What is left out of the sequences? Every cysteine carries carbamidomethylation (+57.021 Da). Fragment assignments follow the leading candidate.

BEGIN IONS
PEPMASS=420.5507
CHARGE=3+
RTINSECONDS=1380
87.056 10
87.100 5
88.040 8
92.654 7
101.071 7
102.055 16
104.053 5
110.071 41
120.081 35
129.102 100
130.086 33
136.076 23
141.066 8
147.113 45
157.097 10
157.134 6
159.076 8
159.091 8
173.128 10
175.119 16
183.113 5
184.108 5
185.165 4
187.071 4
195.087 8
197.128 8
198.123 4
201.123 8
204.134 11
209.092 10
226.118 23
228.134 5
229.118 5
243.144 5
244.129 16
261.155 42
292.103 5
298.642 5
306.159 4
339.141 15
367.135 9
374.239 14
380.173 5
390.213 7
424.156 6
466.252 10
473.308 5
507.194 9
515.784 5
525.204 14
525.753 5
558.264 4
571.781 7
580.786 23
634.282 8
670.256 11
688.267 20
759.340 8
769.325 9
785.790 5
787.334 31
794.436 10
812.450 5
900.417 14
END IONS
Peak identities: 87.056 immonium N; 88.040 immonium D; 110.071 immonium H; 129.102 a_2; 130.086 y_1-NH3; 136.076 immonium Y; 141.066 internal GT-H2O; 147.113 y_1; 157.097 b_2; 159.076 internal GT; 195.087 internal HG; 228.134 internal IN; 243.144 y_2-H2O; 244.129 y_2-NH3; 261.155 y_2; 367.135 internal GGDH; 374.239 y_3; 466.252 y_8++; 473.308 y_4; 571.781 y_11-H2O++; 580.786 y_11++; 759.340 a_8; 769.325 b_8-H2O; 787.334 b_8; 794.436 y_7
Matches:
1. VGGDHGTYVINK | near certain, 99%
PTMs: none
Chemical formula: C55H86N16O18
Calculated monoisotopic mass: 1258.6306 Da
Precursor error: -0.3 ppm
Taxon: Sparus aurata
Observed mass: 1258.630 Da
Order taken from the database: G3-D4, G6-Y8

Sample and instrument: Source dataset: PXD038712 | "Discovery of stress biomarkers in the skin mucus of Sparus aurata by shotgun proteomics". The sample is from Sparus aurata. Sample details: material: skin mucus; treatment: hypoxia. The protease here was trypsin. The peptides were measured on Q Exactive.